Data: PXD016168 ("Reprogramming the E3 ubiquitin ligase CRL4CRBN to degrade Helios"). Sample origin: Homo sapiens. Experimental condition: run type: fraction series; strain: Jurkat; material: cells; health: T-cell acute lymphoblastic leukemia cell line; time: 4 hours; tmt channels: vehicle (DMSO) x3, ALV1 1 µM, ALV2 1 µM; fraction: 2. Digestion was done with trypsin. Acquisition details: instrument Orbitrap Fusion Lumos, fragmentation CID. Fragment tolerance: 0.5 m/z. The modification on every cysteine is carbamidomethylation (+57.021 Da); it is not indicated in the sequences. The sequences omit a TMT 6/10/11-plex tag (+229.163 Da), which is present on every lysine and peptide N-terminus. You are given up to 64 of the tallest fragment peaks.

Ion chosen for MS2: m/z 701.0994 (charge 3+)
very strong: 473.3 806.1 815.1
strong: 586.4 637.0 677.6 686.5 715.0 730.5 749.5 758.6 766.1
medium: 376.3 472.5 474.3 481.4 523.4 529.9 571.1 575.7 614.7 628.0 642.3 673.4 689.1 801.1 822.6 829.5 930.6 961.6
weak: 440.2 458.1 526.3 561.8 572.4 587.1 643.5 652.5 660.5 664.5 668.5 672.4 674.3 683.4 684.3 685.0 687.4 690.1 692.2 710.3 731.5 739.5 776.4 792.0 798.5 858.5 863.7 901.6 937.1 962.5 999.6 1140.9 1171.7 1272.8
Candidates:
#1 RLDLAYPLTVGSIPK [confident]
Mods: only the fixed ones; Theoretical neutral mass: 2100.2713 Da; Matched intensity: 78%; Bonds covered: 11 of 14; Source protein: E3 ubiquitin-protein ligase DTX1 (DTX1, Q86Y01)
Ion assignments:
m/z 473.3: y2+
m/z 815.1: b13++
m/z 806.1: b13-H2O++
m/z 730.5: y5+
m/z 758.6: b12++
m/z 686.5: b10++
m/z 677.6: b10-H2O++
m/z 715.0: b11++
m/z 749.5: b12-H2O++
m/z 637.0: b9++
m/z 673.4: y4+
m/z 628.0: b9-H2O++
m/z 474.3: y2+ isotope
m/z 376.3: y1+
m/z 571.1: y9++
m/z 961.6: b6+
m/z 829.5: y6+
m/z 930.6: y7+
m/z 529.9: b7++
m/z 731.5: y5+ isotope
m/z 1171.7: b8+
m/z 674.3: y4+ isotope
m/z 798.5: b5+
m/z 858.5: y14++
m/z 962.5: b6+ isotope
m/z 1272.8: b9+